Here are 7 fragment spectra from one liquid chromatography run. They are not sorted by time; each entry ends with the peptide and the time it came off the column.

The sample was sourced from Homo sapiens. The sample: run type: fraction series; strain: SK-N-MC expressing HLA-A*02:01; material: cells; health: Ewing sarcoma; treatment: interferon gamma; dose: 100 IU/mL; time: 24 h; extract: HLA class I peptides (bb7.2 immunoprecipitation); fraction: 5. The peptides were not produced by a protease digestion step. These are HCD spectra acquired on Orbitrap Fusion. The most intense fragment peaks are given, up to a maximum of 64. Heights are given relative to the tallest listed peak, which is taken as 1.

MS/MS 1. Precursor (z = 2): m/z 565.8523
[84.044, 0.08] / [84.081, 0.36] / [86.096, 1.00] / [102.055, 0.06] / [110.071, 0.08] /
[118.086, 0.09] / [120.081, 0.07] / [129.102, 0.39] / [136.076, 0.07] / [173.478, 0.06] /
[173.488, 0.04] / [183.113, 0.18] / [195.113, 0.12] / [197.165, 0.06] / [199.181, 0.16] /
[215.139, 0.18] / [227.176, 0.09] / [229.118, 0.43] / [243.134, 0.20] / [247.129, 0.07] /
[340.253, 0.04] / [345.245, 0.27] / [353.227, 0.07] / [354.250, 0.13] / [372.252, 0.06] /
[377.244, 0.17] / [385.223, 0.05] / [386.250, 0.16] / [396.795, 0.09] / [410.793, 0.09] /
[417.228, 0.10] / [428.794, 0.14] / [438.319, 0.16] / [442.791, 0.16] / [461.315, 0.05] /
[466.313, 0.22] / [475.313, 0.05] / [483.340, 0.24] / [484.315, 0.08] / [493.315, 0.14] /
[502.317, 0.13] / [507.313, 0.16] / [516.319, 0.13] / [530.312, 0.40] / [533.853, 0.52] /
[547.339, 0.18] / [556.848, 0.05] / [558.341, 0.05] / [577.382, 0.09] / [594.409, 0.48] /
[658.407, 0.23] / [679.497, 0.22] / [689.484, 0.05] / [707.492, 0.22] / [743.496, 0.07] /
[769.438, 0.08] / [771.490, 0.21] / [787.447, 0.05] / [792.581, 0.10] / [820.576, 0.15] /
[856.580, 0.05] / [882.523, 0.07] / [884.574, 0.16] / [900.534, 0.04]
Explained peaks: y1+ +V = 118.086 | y2+ +E = 247.129 | b3+ +RM[Oxidation]L = 417.228 | b4+ +I = 530.312 | b5+ +K = 658.407 | b6+ +L = 771.490 | b6++ = 386.250 | b7+ +L = 884.574 | b7++ = 442.791 | b8++ +E = 507.313 | y2-H2O+ = 229.118 | b3-CH4SO+ = 353.227 | b4-CH4SO+ = 466.313 | b5-CH4SO+ = 594.409 | b6-CH4SO+ = 707.492 | b6-H2O++ = 377.244 | b7-CH4SO+ = 820.576 | a4+ = 502.317 | a6+ = 743.496 | a7+ = 856.580 | precursor-CH4SO++ = 533.853 | precursor-H2O++ = 556.848 | internal KLLE = 484.315 | Imm-E-H2O = 84.044 | Imm-K-NH3 = 84.081 | Imm-L/I = 86.096 | Imm-E = 102.055
Potential peptides:
- RM[Oxidation]LIKLLEV [0.99]
RT (min): 69.1

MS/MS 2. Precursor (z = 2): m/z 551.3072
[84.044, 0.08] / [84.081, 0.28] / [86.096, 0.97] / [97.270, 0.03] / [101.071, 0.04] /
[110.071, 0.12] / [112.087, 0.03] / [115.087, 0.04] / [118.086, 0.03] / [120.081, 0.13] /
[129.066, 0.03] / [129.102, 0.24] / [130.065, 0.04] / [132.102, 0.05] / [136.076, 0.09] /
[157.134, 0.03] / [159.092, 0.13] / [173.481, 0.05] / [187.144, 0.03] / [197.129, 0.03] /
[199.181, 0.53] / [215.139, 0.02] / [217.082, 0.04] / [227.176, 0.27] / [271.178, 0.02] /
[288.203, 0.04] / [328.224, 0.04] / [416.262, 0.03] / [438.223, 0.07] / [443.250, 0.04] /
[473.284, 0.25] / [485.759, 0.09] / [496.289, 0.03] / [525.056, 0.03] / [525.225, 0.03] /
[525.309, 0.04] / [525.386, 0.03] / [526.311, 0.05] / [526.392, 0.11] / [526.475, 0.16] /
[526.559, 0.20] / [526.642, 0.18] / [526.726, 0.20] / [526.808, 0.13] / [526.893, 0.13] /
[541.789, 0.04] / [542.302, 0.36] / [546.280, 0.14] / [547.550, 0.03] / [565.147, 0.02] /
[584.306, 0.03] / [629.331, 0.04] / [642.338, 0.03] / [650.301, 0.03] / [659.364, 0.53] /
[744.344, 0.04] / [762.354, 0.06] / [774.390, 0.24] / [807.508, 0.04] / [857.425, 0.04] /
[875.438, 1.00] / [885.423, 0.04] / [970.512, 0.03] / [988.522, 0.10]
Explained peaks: y1+ +L = 132.102 | y2+ +R = 288.203 | y3+ +Q = 416.262 | y4+ +G = 473.284 | y5+ +W = 659.364 | y6+ +D = 774.390 | y7+ +T = 875.438 | y7++ = 438.223 | y8+ +L = 988.522 | b2+ +LL = 227.176 | b3+ +T = 328.224 | b4+ +D = 443.250 | b5+ +W = 629.331 | b8+ +GQR = 970.512 | b8++ = 485.759 | y2-NH3+ = 271.178 | y5-NH3+ = 642.338 | y7-H2O+ = 857.425 | a2+ = 199.181 | precursor-H2O++ = 542.302 | internal LT-CO = 187.144 | internal LT-H2O = 197.129 | internal LT = 215.139 | internal TD = 217.082 | Imm-Q-NH3 = 84.044 | Imm-L/I = 86.096 | Imm-Q = 101.071 | Imm-R-NH3 = 112.087 | Imm-W = 159.092
Potential peptides:
- LLTDWGQRL [0.99]
RT (min): 73.3

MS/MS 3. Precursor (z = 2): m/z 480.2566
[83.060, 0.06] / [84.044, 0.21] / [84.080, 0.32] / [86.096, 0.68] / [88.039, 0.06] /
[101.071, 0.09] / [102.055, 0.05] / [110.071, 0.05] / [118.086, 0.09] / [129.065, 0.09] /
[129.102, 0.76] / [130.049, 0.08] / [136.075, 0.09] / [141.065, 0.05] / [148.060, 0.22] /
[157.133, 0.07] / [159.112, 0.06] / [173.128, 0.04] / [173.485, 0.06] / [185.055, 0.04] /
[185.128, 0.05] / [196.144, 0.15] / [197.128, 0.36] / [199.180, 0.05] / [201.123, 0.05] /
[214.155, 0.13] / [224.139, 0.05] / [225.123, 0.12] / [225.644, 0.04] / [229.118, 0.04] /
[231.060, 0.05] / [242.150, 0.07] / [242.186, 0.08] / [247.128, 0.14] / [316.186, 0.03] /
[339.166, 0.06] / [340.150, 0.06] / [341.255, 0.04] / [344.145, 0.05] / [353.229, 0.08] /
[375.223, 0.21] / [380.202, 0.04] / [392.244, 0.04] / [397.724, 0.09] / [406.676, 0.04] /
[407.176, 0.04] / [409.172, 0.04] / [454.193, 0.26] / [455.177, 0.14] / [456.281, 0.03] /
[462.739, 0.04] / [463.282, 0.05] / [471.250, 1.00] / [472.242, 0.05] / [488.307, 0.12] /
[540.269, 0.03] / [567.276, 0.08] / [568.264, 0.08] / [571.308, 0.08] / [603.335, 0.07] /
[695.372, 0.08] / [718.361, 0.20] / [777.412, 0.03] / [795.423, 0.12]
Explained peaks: y1+ +E = 148.060 | y2+ +V = 247.128 | y3+ +K = 375.223 | y4+ +L = 488.307 | y5+ +D = 603.335 | y6+ +D = 718.361 | b2+ +QL = 242.150 | y1-H2O+ = 130.049 | y2-H2O+ = 229.118 | b2-H2O+ = 224.139 | b2-NH3+ = 225.123 | b3-H2O+ = 339.166 | b3-NH3+ = 340.150 | b4-H2O+ = 454.193 | b4-NH3+ = 455.177 | b5-H2O+ = 567.276 | b5-NH3+ = 568.264 | b6-H2O+ = 695.372 | b7-NH3+ = 795.423 | b7-H2O++ = 397.724 | a1+ = 101.071 | a2+ = 214.155 | precursor-H2O++ = 471.250 | internal DD = 231.060 | internal LK = 242.186 | internal LKV = 341.255 | internal LDD = 344.145 | internal DLKV = 456.281 | internal DDLK = 472.242 | Imm-E-H2O = 84.044 | Imm-K-NH3 = 84.080 | Imm-L/I = 86.096 | Imm-D = 88.039 | Imm-E = 102.055
Potential peptides:
- QLDDLKVE [0.99]
RT (min): 47.0

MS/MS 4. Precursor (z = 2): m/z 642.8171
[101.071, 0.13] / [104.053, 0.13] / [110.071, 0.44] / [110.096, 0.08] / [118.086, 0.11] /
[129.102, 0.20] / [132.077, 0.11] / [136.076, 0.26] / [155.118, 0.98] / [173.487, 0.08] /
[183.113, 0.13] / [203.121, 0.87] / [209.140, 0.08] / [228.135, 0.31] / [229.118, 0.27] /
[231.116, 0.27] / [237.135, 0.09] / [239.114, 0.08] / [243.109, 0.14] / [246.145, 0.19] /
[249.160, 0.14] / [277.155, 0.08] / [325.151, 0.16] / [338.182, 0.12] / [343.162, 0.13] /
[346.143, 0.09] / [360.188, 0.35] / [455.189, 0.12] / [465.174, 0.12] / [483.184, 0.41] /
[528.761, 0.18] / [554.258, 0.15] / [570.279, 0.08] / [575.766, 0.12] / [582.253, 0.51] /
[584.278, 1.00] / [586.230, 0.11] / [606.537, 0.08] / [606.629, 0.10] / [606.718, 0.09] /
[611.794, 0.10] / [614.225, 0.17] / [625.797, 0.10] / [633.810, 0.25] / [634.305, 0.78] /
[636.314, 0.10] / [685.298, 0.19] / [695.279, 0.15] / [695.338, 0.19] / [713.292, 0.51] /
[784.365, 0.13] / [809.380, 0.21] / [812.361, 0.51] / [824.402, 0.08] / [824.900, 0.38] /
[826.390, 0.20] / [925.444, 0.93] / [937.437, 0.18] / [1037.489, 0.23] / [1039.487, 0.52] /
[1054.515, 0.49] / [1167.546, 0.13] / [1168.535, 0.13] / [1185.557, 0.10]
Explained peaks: y1+ +V = 118.086 | y2+ +Q = 246.145 | y3+ +N = 360.188 | y9+ = 1054.515 | y10+ +M = 1185.557 | b2+ +VM = 231.116 | b3+ +D = 346.143 | b6+ +ETH = 713.292 | b7+ +V = 812.361 | b8+ +I = 925.444 | b9+ +N = 1039.487 | b10+ +Q = 1167.546 | b10++ = 584.278 | y2-H2O+ = 228.135 | y2-NH3+ = 229.118 | y3-NH3+ = 343.162 | y9-NH3+ = 1037.489 | y10-NH3+ = 1168.535 | b6-H2O+ = 695.279 | b10-NH3++ = 575.766 | a2+ = 203.121 | a6+ = 685.298 | a7+ = 784.365 | precursor-H2O++ = 633.810 | precursor-NH3++ = 634.305 | internal HV-CO = 209.140 | internal HV = 237.135 | internal TH = 239.114 | internal NQ = 243.109 | internal THV = 338.182 | internal DETH = 483.184 | Imm-Q = 101.071 | Imm-M = 104.053 | Imm-H = 110.071
Potential peptides:
- VMDETHVINQV [0.99]
RT (min): 52.6

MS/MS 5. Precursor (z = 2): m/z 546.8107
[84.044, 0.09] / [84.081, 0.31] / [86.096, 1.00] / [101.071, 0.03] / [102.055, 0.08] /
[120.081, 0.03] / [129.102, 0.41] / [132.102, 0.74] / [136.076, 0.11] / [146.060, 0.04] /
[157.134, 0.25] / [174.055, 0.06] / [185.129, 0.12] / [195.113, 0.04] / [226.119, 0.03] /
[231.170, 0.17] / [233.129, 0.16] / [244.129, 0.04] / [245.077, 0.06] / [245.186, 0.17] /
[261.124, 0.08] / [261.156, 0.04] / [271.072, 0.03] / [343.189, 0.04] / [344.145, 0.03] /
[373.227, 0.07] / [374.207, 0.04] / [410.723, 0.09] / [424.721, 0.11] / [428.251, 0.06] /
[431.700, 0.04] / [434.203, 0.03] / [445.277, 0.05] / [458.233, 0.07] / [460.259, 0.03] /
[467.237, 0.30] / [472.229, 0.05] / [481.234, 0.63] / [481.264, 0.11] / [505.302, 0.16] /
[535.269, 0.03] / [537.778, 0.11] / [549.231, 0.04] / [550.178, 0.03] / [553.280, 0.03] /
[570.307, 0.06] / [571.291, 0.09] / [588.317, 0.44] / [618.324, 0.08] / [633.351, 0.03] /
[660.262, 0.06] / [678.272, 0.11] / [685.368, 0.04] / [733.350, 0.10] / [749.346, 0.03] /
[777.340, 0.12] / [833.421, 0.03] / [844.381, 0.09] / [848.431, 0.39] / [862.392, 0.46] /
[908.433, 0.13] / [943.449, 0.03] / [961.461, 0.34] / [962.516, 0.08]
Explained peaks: y1+ +L = 132.102 | y2+ +L = 245.186 | y4+ +PY = 505.302 | b3+ +KML = 373.227 | b4+ +S = 460.259 | b5+ +Q = 588.317 | b6+ +P = 685.368 | b6++ = 343.189 | b7+ +Y = 848.431 | b7++ = 424.721 | b8++ +L = 481.264 | b5-H2O+ = 570.307 | b5-NH3+ = 571.291 | internal QP = 226.119 | internal PY-CO = 233.129 | internal PY = 261.124 | internal PYL = 374.207 | Imm-Q-NH3 = 84.044 | Imm-K-NH3 = 84.081 | Imm-L/I = 86.096 | Imm-Q = 101.071 | Imm-Y = 136.076
Potential peptides:
- KMLSQPYLL [0.99]
RT (min): 70.0

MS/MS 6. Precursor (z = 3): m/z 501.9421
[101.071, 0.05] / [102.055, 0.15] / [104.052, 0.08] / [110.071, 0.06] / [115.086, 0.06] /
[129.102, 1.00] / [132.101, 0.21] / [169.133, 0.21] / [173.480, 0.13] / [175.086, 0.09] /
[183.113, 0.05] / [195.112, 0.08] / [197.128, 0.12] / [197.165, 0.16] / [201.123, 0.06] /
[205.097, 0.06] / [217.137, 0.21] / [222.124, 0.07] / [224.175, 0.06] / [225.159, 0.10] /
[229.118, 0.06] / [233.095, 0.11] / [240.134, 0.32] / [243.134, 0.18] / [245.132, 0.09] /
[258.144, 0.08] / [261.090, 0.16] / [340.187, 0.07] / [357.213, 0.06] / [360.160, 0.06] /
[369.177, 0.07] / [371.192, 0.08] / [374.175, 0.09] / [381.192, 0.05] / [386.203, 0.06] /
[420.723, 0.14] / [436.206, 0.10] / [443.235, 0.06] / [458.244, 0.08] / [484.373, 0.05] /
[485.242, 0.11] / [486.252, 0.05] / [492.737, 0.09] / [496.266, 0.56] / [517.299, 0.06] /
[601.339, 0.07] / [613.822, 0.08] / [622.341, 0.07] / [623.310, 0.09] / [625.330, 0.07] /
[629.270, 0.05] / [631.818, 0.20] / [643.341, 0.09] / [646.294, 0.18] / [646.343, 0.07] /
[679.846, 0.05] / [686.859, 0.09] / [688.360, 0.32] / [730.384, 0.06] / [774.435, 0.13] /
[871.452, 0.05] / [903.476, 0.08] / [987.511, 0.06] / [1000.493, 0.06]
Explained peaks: y1+ +L = 132.101 | y4+ +KQE = 517.299 | y5+ +E = 646.343 | y6+ +K = 774.435 | y7+ +E = 903.476 | y10++ +MEV = 631.818 | y11++ +L = 688.360 | b5+ = 601.339 | b6+ +E = 730.384 | b8+ +KE = 987.511 | b10++ +KQ = 622.341 | b11++ +E = 686.859 | y2-H2O+ = 243.134 | y3-H2O+ = 371.192 | y7-H2O++ = 443.235 | y10-NH3++ = 623.310 | y11-NH3++ = 679.846 | b2-H2O+ = 224.175 | b2-NH3+ = 225.159 | b4-NH3+ = 485.242 | b10-NH3++ = 613.822 | precursor-NH3+++ = 496.266 | internal VEK = 357.213 | internal MEV = 360.160 | internal LME = 374.175 | internal EKQ = 386.203 | internal EVEK = 486.252 | Imm-Q = 101.071 | Imm-E = 102.055 | Imm-M = 104.052
Potential peptides:
- KLMEVEKEKQEL [0.99]
RT (min): 35.8

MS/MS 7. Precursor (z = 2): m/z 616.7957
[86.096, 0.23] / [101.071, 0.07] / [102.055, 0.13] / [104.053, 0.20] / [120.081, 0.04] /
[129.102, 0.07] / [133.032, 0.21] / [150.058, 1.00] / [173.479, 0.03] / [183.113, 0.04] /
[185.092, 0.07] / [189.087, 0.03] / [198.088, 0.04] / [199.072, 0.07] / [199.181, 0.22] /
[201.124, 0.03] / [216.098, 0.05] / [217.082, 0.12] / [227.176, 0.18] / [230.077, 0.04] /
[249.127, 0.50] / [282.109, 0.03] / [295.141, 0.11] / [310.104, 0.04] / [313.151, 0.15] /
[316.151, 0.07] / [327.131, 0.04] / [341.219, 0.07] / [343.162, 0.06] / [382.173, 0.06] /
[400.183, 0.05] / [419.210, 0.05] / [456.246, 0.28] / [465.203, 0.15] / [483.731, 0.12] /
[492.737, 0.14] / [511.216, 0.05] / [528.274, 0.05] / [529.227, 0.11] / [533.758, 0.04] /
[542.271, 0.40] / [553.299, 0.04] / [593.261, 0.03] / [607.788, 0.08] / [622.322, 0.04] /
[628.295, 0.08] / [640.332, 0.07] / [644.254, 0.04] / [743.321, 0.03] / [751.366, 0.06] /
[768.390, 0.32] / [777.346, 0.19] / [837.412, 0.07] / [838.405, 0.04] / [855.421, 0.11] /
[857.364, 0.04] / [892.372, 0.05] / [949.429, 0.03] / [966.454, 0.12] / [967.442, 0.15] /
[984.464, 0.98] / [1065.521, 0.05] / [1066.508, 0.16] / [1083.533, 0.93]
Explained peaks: y1+ +M = 150.058 | y2+ +V = 249.127 | y4+ +SE = 465.203 | y5+ +Q = 593.261 | y7+ +PS = 777.346 | y8+ +D = 892.372 | b2+ +IL = 227.176 | b3+ +N = 341.219 | b4+ +D = 456.246 | b5+ +P = 553.299 | b6+ +S = 640.332 | b7+ +Q = 768.390 | b8+ +S = 855.421 | b9+ +E = 984.464 | b10+ +V = 1083.533 | b6-H2O+ = 622.322 | b7-NH3+ = 751.366 | b8-H2O+ = 837.412 | b9-H2O+ = 966.454 | b9-NH3+ = 967.442 | b10-H2O+ = 1065.521 | b10-NH3+ = 1066.508 | a2+ = 199.181 | precursor-H2O++ = 607.788 | internal PS = 185.092 | internal SE-CO = 189.087 | internal SQ-H2O = 198.088 | internal SE-H2O = 199.072 | internal SQ = 216.098 | internal SE = 217.082 | internal ND = 230.077 | internal PSQ-H2O = 295.141 | internal PSQ = 313.151 | internal SEV = 316.151 | internal NDP = 327.131 | internal LND = 343.162 | internal PSQS = 400.183 | internal PSQSE = 529.227 | internal PSQSEV = 628.295 | Imm-L/I = 86.096 | Imm-Q = 101.071 | Imm-E = 102.055 | Imm-M = 104.053
Potential peptides:
- ILNDPSQSEVM [0.99]
RT (min): 61.5